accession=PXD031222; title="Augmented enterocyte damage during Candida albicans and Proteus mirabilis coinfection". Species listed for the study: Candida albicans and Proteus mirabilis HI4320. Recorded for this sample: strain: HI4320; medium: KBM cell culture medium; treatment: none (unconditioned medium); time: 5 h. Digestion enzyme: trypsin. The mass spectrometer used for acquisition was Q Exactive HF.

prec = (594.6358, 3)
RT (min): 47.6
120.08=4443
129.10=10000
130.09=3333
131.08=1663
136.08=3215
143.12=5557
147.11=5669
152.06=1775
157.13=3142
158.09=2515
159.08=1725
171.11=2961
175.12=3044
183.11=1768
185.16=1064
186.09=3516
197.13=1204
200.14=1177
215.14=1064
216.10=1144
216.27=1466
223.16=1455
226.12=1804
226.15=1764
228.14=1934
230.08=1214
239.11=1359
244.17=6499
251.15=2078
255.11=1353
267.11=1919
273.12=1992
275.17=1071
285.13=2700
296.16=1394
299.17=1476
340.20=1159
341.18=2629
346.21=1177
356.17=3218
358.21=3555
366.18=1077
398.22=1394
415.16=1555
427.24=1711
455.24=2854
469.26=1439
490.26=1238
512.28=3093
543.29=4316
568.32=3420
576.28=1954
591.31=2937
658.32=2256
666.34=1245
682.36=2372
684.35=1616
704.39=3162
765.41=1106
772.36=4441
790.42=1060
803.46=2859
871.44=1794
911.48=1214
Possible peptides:
  VAFHLNTQVNDGQNPK	0.99
Formula: C77H120N24O25 | Backbone bonds with an ion: 11 of 15 | Protein match: ADP-L-glycero-D-manno-heptose-6-epimerase (hldD, B4F132) | Position in protein: 184-199 | Organism: Proteus mirabilis | Termini: one end was not made by the enzyme
Labelled peaks:
120.08=4443 "F immonium"
129.10=10000 "y1-H2O"
130.09=3333 "y1-NH3"
131.08=1663 "none"
136.08=3215 "none"
143.12=5557 "a2"
147.11=5669 "y1"
152.06=1775 "none"
157.13=3142 "none"
158.09=2515 "none"
159.08=1725 "none"
171.11=2961 "b2"
175.12=3044 "none"
183.11=1768 "none"
185.16=1064 "none"
186.09=3516 "none"
197.13=1204 "none"
200.14=1177 "none"
215.14=1064 "none"
216.10=1144 "none"
216.27=1466 "none"
223.16=1455 "none"
226.12=1804 "none"
226.15=1764 "y2-H2O"
228.14=1934 "none"
230.08=1214 "none"
239.11=1359 "none"
244.17=6499 "y2"
251.15=2078 "none"
255.11=1353 "none"
267.11=1919 "none"
273.12=1992 "none"
275.17=1071 "none"
285.13=2700 "none"
296.16=1394 "none"
299.17=1476 "none"
340.20=1159 "none"
341.18=2629 "y3-NH3"
346.21=1177 "none"
356.17=3218 "AFH internal"
358.21=3555 "y3"
366.18=1077 "none"
398.22=1394 "FHL internal"
415.16=1555 "NDGQ internal"
427.24=1711 "a4"
455.24=2854 "b4"
469.26=1439 "AFHL internal"
490.26=1238 "none"
512.28=3093 "none"
543.29=4316 "y5"
568.32=3420 "b5"
576.28=1954 "none"
591.31=2937 "none"
658.32=2256 "y6"
666.34=1245 "none"
682.36=2372 "b6"
684.35=1616 "none"
704.39=3162 "none"
765.41=1106 "b7-H2O"
772.36=4441 "y7"
790.42=1060 "none"
803.46=2859 "none"
871.44=1794 "none"
911.48=1214 "b8"